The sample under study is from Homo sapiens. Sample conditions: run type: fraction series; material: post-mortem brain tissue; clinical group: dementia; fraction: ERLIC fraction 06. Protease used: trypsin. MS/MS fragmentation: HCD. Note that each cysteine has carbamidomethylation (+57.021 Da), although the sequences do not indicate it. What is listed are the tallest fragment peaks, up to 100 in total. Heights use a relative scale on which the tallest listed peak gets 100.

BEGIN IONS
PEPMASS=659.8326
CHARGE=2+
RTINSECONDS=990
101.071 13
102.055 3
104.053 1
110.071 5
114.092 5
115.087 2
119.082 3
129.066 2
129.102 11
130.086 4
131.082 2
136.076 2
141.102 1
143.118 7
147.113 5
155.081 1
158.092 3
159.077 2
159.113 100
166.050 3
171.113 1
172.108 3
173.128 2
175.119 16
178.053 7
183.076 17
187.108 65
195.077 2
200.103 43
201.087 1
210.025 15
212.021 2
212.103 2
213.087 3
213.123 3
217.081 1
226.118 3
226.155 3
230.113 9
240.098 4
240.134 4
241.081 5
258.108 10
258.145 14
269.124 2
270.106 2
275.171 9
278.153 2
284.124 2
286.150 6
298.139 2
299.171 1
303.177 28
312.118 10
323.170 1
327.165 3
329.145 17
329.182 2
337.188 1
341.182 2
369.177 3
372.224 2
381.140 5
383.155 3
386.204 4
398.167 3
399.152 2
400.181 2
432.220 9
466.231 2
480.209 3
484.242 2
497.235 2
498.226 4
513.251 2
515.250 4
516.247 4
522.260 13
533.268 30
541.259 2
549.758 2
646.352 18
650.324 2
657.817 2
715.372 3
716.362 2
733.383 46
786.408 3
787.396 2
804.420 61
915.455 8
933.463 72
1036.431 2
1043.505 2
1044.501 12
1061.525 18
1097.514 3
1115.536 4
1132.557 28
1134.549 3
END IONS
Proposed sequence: SVAQQ[Deamidated]ASLTEQR
Confidence in the match: 99%
Formula: C53H91N17O22
Mass error: -1.4 ppm
Intensity explained: 78%
Protein: Rap1 GTPase-GDP dissociation stimulator 1 (RAP1GDS1, P52306)
Protein positions: 591-602
Neutral mass: 1317.651 Da
Annotation:
* 175.119 = y1
* 303.177 = y2
* 432.220 = y3
* 533.268 = y4
* 646.352 = y5
* 733.383 = y6
* 804.420 = y7
* 933.463 = y8
* 1061.525 = y9
* 1132.557 = y10
* 187.108 = b2
* 258.145 = b3
* 386.204 = b4
* 515.250 = b5
* 158.092 = y1-NH3
* 286.150 = y2-NH3
* 715.372 = y6-H2O
* 716.362 = y6-NH3
* 787.396 = y7-NH3
* 915.455 = y8-H2O
* 1043.505 = y9-H2O
* 1044.501 = y9-NH3
* 522.260 = y9-H2O++
* 1115.536 = y10-NH3
* 240.134 = b3-H2O
* 369.177 = b4-NH3
* 497.235 = b5-H2O
* 159.113 = a2
* 131.082 = int AS-CO
* 143.118 = int VA-CO
* 159.077 = int AS
* 171.113 = int VA
* 172.108 = int AQ-CO
* 200.103 = int AQ
* 201.087 = int Q[Deamidated]A
* 230.113 = int QQ[Deamidated]-CO
* 258.108 = int QQ[Deamidated]
* 299.171 = int VAQ
* 329.145 = int AQQ[Deamidated]
* 400.181 = int AQQ[Deamidated]A
* 101.071 = Imm-Q
* 102.055 = Imm-E